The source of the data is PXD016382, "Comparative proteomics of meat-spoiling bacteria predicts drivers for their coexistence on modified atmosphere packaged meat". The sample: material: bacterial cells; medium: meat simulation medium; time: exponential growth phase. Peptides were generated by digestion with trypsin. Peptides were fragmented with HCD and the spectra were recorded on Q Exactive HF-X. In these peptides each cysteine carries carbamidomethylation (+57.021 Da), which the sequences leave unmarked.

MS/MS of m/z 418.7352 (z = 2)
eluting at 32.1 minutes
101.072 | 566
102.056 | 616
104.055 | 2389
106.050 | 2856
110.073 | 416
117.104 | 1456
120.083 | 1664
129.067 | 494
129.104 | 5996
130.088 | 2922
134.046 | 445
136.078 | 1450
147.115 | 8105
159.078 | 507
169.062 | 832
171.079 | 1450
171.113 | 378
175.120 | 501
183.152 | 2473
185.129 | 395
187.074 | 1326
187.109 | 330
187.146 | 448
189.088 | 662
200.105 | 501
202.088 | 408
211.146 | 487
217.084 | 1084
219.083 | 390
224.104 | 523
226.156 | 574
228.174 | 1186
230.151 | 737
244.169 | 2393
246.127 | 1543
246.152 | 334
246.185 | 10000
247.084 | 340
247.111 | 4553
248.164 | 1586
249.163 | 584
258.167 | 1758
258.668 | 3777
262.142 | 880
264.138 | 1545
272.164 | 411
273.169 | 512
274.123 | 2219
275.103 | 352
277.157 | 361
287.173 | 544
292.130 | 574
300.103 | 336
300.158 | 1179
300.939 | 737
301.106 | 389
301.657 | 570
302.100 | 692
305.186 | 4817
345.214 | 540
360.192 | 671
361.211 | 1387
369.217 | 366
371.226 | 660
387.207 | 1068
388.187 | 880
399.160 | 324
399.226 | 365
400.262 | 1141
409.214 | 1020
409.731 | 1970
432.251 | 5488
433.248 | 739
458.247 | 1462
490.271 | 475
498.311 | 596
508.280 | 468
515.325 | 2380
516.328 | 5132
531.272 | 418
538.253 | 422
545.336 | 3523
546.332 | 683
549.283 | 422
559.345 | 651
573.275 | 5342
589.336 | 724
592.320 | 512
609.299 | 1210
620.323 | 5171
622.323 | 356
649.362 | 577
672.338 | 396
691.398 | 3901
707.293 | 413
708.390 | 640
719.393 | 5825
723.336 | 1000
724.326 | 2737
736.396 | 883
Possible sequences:
- QYIADVK [confident, 99%]
Modifications: none; Molecular formula: C38H61N9O12; Bonds covered: 6 of 6; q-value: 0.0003; Protein match: Adenine phosphoribosyltransferase (apt, A0A2R8A0D0); Precursor neutral mass: 835.456 Da; Order not fixed by the main ion series: none
Marked peaks: 147.115 (y1 +K); 246.185 (y2 +V); 361.211 (y3 +D); 432.251 (y4 +A); 545.336 (y5 +I); 273.169 (y5(2+)); 708.390 (y6 +Y); 292.130 (b2 +QY); 129.104 (y1-H2O); 130.088 (y1-NH3); 228.174 (y2-H2O); 274.123 (b2-H2O); 275.103 (b2-NH3); 387.207 (b3-H2O); 388.187 (b3-NH3); 458.247 (b4-H2O); 573.275 (b5-H2O); 672.338 (b6-H2O); 101.072 (a1); 264.138 (a2); 409.731 (precursor-H2O(2+)); 300.158 (IAD internal); 399.226 (IADV internal); 136.078 (imm. Y)
Probably mixed in: INAEFDK/2 at m/z 418.72, with 262.142 (y2); 409.214 (y3); 538.253 (y4); 609.299 (y5); 723.336 (y6)